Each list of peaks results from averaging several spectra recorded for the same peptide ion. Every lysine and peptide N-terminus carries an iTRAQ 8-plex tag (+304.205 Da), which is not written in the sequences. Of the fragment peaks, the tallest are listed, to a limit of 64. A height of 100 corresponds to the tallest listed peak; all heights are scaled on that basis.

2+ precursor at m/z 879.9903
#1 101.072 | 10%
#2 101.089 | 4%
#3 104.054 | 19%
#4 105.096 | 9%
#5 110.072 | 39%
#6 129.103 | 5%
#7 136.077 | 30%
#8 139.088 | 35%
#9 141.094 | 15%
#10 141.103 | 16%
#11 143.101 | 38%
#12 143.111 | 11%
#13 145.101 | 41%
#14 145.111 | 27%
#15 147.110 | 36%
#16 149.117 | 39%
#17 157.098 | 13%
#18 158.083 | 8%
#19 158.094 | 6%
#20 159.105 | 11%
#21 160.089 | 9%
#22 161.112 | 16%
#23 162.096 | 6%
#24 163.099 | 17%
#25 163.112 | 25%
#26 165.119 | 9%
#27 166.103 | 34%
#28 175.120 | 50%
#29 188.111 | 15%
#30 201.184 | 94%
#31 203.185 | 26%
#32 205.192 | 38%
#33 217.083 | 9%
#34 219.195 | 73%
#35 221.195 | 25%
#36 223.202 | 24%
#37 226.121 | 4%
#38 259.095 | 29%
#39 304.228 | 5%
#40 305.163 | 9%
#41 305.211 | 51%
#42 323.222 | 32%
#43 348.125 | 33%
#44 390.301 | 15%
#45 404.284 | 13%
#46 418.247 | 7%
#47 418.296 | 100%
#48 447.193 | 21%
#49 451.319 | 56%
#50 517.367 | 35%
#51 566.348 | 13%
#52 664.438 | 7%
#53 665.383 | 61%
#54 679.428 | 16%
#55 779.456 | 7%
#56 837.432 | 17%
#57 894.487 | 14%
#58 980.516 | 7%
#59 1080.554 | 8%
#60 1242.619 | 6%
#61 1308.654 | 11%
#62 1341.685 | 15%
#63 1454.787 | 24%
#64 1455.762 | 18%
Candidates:
1. IVFDDADLDK (almost certain)
Modifications: only the fixed ones
Cleavages seen: 8 of 9
Protein: Succinate-semialdehyde dehydrogenase [NADP(+)] GabD (gabD, P25526)
Order not shown by the fragments: A6-D7
Assignments: 451.319 (y1) | 566.348 (y2) | 679.428 (y3) | 980.516 (y6) | 1242.619 (y8) | 1341.685 (y9) | 418.296 (b1) | 517.367 (b2) | 664.438 (b3) | 779.456 (b4) | 894.487 (b5) | 1080.554 (b7) | 1308.654 (b9) | 390.301 (a1) | 305.211 (tag ion)

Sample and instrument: Taxon: Escherichia coli. Fragmentation mode: HCD.